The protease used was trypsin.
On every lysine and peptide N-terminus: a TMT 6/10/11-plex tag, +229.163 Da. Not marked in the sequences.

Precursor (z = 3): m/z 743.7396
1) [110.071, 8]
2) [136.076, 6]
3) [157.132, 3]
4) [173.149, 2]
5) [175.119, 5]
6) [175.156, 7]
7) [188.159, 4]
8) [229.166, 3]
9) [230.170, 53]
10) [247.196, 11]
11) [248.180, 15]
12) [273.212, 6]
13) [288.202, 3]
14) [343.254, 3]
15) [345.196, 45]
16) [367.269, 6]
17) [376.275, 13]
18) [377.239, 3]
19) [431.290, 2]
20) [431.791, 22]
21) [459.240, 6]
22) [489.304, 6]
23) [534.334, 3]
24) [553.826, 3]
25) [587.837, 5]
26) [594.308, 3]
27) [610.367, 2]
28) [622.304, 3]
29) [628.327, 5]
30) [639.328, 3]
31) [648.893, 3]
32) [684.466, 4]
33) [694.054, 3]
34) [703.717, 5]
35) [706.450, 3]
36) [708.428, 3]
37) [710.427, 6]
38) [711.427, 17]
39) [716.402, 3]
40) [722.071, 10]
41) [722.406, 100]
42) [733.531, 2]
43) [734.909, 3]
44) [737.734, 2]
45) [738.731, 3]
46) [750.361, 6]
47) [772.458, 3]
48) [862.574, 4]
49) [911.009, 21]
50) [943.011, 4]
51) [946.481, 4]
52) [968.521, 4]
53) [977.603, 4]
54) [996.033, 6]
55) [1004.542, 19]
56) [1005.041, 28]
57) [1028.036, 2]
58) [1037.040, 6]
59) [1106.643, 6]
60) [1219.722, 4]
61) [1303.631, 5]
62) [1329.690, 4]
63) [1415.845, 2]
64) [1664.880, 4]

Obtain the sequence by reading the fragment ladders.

Precursor: m/z 743.7396; charge: 3+; neutral mass: 2228.197 Da.

The y series goes from the C-terminus, and its starting value is water plus a proton (19.018):
y1 376.275: +357.257 = K(+229.16)
y2 733.531: +357.256 = K(+229.16)
y3 862.574: +129.043 = E
y4 977.603: +115.029 = D
y5 1106.643: +129.040 = E
y6 1219.722: +113.079 = L/I
Delta mass, final y ion to intact peptide (MH+): 1009.48 = a gap of unknown composition

From the N-terminus, the b series, with one proton (1.007) as its origin:
b1 345.196: +344.189 = a gap consistent with D, after taking off the terminal +229.16
b2 459.240: +114.044 = N
b3 622.304: +163.064 = Y
b4 750.361: +128.057 = Q

b 750.361 plus y 1219.722 differs from the neutral mass plus two protons by 260.13 = possibly L/I + M(+15.99), or P + Y

Together the steps give <344.189>NYQ<260.13>LEDEKK, with each open stretch written as its mass. I and L are not distinguished.

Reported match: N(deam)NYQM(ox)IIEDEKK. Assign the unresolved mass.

(tmt)-N(deam) weighs 344.190, for the gap of 344.189.
M(ox)I weighs 260.119, for the gap of 260.13.
Total: 2228.197 Da calculated, 2228.197 Da from the precursor.

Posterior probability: 0.99
Labelled peaks: {"376.275": "y1", "733.531": "y2", "367.269": "y2++", "862.574": "y3", "431.791": "y3++", "977.603": "y4", "489.304": "y4++", "1106.643": "y5", "553.826": "y5++", "1219.722": "y6", "610.367": "y6++", "943.011": "y11++", "345.196": "b1", "459.240": "b2", "622.304": "b3", "750.361": "b4", "1415.845": "y8-CH4SO", "911.009": "y11-CH4SO++", "946.481": "b6-CH4SO", "1303.631": "b9-CH4SO", "594.308": "a3", "722.406": "precursor-CH4SO+++", "737.734": "precursor-H2O+++", "136.076": "Y immonium", "230.170": "cleaved tag"}